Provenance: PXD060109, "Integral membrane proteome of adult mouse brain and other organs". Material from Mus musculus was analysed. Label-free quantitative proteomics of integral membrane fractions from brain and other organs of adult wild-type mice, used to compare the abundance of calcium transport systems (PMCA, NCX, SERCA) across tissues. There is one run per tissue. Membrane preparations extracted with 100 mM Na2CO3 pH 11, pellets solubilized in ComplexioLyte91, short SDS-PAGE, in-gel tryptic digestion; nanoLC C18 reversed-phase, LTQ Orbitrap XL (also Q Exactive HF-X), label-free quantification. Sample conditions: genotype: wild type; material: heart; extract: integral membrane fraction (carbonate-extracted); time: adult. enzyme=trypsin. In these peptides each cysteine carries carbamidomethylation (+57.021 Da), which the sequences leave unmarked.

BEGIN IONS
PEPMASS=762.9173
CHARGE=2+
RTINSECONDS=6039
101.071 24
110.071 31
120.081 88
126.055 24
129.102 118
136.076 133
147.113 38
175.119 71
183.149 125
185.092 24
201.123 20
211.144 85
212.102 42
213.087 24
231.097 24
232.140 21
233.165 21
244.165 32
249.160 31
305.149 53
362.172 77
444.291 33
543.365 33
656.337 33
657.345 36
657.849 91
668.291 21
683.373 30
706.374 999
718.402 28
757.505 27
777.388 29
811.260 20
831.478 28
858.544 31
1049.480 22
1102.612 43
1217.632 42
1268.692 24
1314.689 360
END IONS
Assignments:
ion	m/z
y(1) +R	175.119
y(2) +G	232.140
y(4) +LV	444.291
y(5) +V	543.365
y(7) +TL	757.505
y(8) +T	858.544
y(10) +S[Formyl]E	1102.612
y(11) +D	1217.632
y(12) +P	1314.689
y(12)^2	657.849
y(13)^2 +P	706.374
b(2) +IP	211.144
a(2)	183.149
int PD-28	185.092
int PD	213.087
int ET	231.097
Peptide: IPPDS[Formyl]ETTLVLVGR, probability 85%; anything else, probability 15%
Modifications: formylation on S5 | Elemental formula: C67H113N17O23 | Calculated mass: 1523.8195 Da | Precursor mass error: +0.3 ppm | Explained intensity: 67% | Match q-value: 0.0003 | Protein match: Band 3 anion transport protein (Slc4a1, P04919) | Species: Mus musculus | Residues the ladder does not order: S5-E6, T8-L9, L11-V12